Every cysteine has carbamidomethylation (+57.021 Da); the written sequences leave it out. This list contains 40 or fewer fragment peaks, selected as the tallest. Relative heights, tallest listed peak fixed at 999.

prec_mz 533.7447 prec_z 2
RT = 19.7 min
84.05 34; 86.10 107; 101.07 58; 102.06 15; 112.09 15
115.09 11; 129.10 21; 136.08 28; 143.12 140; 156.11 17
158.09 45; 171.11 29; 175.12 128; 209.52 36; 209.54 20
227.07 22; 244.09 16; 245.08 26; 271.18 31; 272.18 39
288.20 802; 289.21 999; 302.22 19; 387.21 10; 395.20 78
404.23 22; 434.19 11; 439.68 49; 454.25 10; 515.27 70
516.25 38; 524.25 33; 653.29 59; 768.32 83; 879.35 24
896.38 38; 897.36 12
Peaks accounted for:
Imm-E-H2O: 84.05
Imm-L/I: 86.10
Imm-Q: 101.07
Imm-E: 102.06
Imm-R-NH3: 112.09
Imm-Y: 136.08
a2: 143.12
y1-NH3: 158.09
b2: 171.11
y1: 175.12
a3: 271.18
y3: 395.20
y7-H2O²⁺: 439.68
y4: 524.25
y5: 653.29
y6: 768.32
y7-NH3: 879.35
y7: 896.38
Ranked matches: {"GLQDEEGYR": 0.99}
Elemental formula: C44H67N13O18; Theoretical neutral mass: 1065.4727 Da; Mass error: +2.0 ppm

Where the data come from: Sampled organism(s): Ursus arctos arctos. Recorded for this sample: material: blood plasma (EDTA); extract: 50K MWCO filter permeate. enzyme=trypsin. Acquired on Q Exactive HF with HCD.